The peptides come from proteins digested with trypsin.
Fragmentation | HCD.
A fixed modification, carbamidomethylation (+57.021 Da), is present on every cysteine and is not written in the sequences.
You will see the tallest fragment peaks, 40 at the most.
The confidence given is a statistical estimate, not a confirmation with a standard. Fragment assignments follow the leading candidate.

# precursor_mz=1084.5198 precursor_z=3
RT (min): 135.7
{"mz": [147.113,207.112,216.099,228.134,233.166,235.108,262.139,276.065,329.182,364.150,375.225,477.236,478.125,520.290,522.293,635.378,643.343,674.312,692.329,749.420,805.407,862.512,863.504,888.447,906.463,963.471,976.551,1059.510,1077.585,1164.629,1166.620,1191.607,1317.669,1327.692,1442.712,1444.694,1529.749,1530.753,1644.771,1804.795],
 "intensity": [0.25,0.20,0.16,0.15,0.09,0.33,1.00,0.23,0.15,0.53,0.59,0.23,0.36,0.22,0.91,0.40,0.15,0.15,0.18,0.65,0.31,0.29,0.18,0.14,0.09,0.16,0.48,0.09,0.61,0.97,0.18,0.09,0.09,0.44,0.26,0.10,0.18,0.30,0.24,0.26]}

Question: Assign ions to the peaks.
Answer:
- y1, 147.113
- y2, 262.139
- y3, 375.225
- y4, 522.293
- y5, 635.378
- y6, 749.420
- y7, 862.512
- y8, 976.551
- y9, 1077.585
- y10, 1164.629
- y11, 1327.692
- y12, 1442.712
- y13, 1529.749
- y14, 1644.771
- y15, 1804.795
- y27++, 1444.694
- b2, 235.108
- b3, 364.150
- b4, 477.236
- b6, 692.329
- b7, 805.407
- b8, 906.463
- b9, 963.471
- b6-H2O, 674.312
- b8-H2O, 888.447
- b11-H2O, 1059.510
- a2, 207.112
- SQ internal, 216.099
- NL internal, 228.134
- CD internal, 276.065
- LSQ internal, 329.182
- CDSD internal, 478.125
- y13 isotope, 1530.753

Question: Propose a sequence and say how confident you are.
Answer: YAELSQLTGGGIGSICDSDYSTNLNLFIDK 99%

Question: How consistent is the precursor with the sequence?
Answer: Theoretical m/z = 1084.5186, thus error = +1.1 ppm.

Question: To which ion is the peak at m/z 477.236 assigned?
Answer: For m/z 477.236, the assignment is b4: the first 4 residues (YAEL), charge 1+.